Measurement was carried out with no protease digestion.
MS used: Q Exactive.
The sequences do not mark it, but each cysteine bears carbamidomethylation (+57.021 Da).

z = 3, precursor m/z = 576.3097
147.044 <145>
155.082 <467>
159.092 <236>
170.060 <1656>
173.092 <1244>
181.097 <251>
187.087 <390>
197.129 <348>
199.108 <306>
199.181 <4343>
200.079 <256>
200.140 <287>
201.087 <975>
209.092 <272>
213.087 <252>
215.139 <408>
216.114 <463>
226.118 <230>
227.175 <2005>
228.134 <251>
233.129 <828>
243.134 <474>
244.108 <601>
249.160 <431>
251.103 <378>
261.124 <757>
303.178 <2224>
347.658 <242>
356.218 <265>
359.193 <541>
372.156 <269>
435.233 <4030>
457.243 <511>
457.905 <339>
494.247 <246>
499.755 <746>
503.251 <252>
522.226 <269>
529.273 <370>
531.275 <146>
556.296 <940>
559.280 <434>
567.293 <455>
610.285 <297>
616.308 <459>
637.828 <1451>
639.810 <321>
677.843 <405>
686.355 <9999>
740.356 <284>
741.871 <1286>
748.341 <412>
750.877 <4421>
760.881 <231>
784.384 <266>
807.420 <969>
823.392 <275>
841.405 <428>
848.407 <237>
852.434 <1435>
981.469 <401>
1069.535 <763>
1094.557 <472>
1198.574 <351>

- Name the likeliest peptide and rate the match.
  LLEPYLEPRSPEARG - 0.99

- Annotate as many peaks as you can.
  EA-CO internal (173.092), a2 (199.181), EA internal (201.087), LE-CO internal (215.139), b2 (227.175), PY-CO internal (233.129), LE internal (243.134), PY internal (261.124), y3 (303.178), b3 (356.218), y8++ (435.233), y12+++ (457.905), y9++ (499.755), LEPY internal (503.251), y5 (529.273), y10++ (556.296), PRSPE internal (567.293), y6 (616.308), y11++ (637.828), y12-NH3++ (677.843), y12++ (686.355), y13-H2O++ (741.871), y13++ (750.877), y14++ (807.420), y8-NH3 (852.434), y9-NH3 (981.469), y10-NH3 (1094.557)